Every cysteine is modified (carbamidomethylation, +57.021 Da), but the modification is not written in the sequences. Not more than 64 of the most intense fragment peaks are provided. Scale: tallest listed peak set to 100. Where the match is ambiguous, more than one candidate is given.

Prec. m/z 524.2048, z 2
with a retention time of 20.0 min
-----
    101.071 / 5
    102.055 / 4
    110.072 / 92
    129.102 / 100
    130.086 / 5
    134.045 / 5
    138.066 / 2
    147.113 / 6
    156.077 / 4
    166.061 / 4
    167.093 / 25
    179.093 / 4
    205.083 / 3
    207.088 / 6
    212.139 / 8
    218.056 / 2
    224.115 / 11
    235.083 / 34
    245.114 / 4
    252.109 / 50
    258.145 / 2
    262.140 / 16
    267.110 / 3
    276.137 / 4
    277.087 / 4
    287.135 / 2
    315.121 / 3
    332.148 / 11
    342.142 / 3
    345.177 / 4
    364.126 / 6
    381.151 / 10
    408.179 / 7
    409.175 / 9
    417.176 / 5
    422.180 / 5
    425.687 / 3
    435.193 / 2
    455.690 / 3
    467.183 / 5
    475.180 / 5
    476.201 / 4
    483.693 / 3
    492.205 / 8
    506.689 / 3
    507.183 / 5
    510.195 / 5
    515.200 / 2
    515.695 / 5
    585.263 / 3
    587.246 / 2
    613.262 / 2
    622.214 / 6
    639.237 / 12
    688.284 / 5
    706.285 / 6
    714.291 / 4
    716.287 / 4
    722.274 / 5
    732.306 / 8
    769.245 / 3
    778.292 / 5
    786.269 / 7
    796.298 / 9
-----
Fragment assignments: y1 = 134.05, y2 = 262.14, y3 = 409.18, y6 = 796.30, y7^2 = 467.18, b2 = 252.11, b3 = 381.15, b4 = 510.20, b5 = 639.24, b6 = 786.27, y2-NH3 = 245.11, y3-CH4SO = 345.18, y6-CH4SO = 732.31, y6-H2O = 778.29, b2-NH3 = 235.08, b3-NH3 = 364.13, b5-NH3 = 622.21, b6-CH4SO = 722.27, b6-NH3 = 769.25, a2 = 224.12, prec-CH4SO^2 = 492.21, prec-H2O^2 = 515.20, prec-NH3^2 = 515.70, int(HE) = 267.11, int(M(+15.99)K) = 276.14, int(EM(+15.99)) = 277.09, imm. E = 102.06, imm. H = 110.07
Sequence: NHEEEM(+15.99)KD
Conf.: firm
PTMs: oxidation on M6
Chemical formula: C40H62N12O19S
Precursor mass error: -2.3 ppm
Bonds covered: 7 of 7
Precursor neutral mass: 1046.395 Da
Specificity: one end was not made by the enzyme
Order taken from the database: none

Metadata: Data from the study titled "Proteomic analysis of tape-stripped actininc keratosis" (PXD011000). Species sampled: Homo sapiens. Tape-stripped stratum corneum; RapiGest extraction with sonication and heating, TCEP reduction, iodoacetamide alkylation, trypsin digestion, Oasis HLB desalting; label-free LC-MS/MS on Q Exactive. Sample details: material: skin stratum corneum (tape strip); clinical group: normal skin. Proteolytic enzyme: trypsin. Recorded with HCD fragmentation (instrument: Q Exactive).